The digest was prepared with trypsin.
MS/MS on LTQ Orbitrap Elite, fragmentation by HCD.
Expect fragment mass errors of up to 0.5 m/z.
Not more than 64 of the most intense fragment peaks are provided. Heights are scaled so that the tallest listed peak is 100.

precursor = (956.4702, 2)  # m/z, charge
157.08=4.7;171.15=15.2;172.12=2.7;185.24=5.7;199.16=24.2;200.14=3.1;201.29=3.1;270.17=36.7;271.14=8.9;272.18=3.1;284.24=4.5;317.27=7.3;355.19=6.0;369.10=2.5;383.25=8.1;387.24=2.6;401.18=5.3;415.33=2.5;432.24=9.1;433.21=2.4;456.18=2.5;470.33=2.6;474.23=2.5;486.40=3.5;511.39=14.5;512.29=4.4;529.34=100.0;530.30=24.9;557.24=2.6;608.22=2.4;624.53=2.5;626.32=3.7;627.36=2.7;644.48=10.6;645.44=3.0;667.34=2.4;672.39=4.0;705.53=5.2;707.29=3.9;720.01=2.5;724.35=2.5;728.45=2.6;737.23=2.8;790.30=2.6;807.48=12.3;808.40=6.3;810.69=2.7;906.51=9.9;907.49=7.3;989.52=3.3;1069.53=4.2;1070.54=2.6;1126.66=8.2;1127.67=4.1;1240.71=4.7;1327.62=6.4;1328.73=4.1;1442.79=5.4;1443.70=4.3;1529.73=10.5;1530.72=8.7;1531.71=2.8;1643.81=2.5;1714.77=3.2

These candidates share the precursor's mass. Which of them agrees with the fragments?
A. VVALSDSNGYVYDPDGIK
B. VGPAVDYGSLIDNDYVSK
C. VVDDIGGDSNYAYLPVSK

Best fit: A

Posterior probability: 99%
Explained peaks:
m/z 171.15: a2+
m/z 199.16: b2+
m/z 270.17: b3+
m/z 317.27: y3+
m/z 383.25: b4+
m/z 415.33: y4-NH3+
m/z 432.24: y4+
m/z 433.21: y4+ isotope
m/z 470.33: b5+
m/z 511.39: y5-H2O+
m/z 529.34: y5+
m/z 530.30: y5+ isotope
m/z 626.32: y6-H2O+
m/z 644.48: y6+ or a7+
m/z 672.39: b7+
m/z 807.48: y7+
m/z 808.40: y7+ isotope
m/z 906.51: y8+
m/z 907.49: y8+ isotope
m/z 989.52: b10-NH3+
m/z 1069.53: y9+
m/z 1070.54: y9+ isotope
m/z 1126.66: y10+
m/z 1127.67: y10+ isotope
m/z 1327.62: y12+
m/z 1328.73: y12+ isotope
m/z 1442.79: y13+
m/z 1443.70: y13+ isotope
m/z 1529.73: y14+
m/z 1530.72: y14+ isotope